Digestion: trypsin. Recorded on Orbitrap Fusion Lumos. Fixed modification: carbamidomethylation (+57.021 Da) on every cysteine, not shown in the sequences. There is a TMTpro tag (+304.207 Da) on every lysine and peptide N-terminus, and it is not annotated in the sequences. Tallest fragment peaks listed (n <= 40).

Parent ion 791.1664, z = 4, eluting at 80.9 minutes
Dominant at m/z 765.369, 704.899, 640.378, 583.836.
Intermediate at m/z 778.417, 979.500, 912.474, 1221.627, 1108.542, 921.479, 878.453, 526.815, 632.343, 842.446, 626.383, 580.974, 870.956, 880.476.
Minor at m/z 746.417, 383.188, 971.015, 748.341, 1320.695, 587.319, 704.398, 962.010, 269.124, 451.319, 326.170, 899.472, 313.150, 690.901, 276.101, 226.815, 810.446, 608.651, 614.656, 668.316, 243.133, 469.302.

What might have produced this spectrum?
* AKEDNIEM(+15.99)QGTVLETLPNTMFR	very strong, 99%

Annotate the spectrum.
668.316: y5 | 765.369: y6 | 383.188: y6++ | 878.453: y7 | 979.500: y8 | 1108.542: y9 | 1221.627: y10 | 1320.695: y11 | 469.302: b3++ | 526.815: b4++ | 583.836: b5++ | 640.378: b6++ | 704.899: b7++ | 778.417: b8++ | 842.446: b9++ | 870.956: b10++ | 921.479: b11++ | 971.015: b12++ | 748.341: y6-NH3 | 912.474: b11-H2O++ | 962.010: b12-H2O++ | 243.133: internal-IE | 276.101: internal-M(+15.99)Q | 313.150: internal-PNT

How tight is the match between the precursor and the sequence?
The error is -0.9 ppm relative to the theoretical m/z of 791.1671.